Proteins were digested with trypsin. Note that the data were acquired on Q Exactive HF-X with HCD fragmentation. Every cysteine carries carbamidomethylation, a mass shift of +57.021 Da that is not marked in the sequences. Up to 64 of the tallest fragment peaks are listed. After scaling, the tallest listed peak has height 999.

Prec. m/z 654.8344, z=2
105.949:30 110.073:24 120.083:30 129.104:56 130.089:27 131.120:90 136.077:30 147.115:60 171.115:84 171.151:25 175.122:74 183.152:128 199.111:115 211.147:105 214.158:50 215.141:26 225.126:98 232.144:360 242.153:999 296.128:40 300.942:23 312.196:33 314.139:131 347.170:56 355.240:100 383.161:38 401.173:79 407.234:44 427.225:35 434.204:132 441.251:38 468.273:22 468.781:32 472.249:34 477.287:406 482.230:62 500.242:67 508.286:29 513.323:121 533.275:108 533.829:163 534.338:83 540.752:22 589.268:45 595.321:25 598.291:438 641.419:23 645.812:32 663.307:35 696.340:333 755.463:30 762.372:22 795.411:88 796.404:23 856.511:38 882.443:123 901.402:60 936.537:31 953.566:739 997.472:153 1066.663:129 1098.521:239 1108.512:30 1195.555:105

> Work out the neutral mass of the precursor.
1307.654 Da. Working: subtract the proton mass 1.00728 from the m/z, then multiply by 2.

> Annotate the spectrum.
y1 = 175.122 | y2 = 232.144 | y3 = 347.170 | y4 = 434.204 | y5 = 533.275 | y6 = 696.340 | y7 = 795.411 | y8 = 882.443 | y9 = 997.472 | y10 = 1098.521 | y11++ = 598.291 | b2 = 211.147 | b3 = 312.196 | b4 = 427.225 | b6-H2O = 595.321 | a2 = 183.152 | internal-PTD-H2O = 296.128 | internal-PTD = 314.139 | internal-PTDS = 401.173 | internal-PTDSV = 500.242 | internal-PTDSVY = 663.307 | immonium Y = 136.077

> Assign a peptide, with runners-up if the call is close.
IPTDSVYVSN(+0.98)GR (prob. 0.99)